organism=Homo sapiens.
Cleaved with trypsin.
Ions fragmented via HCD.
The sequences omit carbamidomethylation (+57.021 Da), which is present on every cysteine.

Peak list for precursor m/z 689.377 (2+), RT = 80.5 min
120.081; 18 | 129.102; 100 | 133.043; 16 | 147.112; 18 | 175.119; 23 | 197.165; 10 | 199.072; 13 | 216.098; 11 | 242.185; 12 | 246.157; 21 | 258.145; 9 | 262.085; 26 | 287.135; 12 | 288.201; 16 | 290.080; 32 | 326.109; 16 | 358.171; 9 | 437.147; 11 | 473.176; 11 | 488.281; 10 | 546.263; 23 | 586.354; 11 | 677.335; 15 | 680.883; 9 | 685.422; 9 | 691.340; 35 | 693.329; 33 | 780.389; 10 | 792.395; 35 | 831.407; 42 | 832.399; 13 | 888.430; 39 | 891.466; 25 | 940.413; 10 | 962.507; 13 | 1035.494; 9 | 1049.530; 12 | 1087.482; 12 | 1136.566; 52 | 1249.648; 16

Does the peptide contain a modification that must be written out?
Negative.

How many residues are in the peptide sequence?
It has 14 residues.

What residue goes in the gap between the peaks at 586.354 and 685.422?
The two peaks differ by 99.068; this matches valine (V), residue mass 99.068.

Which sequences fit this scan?
KLSSAVVFGGGEAR (confidence 99%)

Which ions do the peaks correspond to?
120.081 is imm F; 175.119 is y1; 242.185 is b2; 246.157 is y2; 258.145 is internal SAV; 358.171 is y3-17; 546.263 is y6; 586.354 is b6; 685.422 is b7; 693.329 is y7; 792.395 is y8; 891.466 is y9; 962.507 is y10; 1049.530 is y11; 1136.566 is y12; 1249.648 is y13

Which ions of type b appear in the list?
b2, b6 and b7.

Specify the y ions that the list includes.
y1, y2, y6, y7, y8, y9, y10, y11, y12 and y13.

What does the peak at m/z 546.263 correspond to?
The annotation at m/z 546.263 is y6, which stands for the last 6 residues (GGGEAR), charge 1+.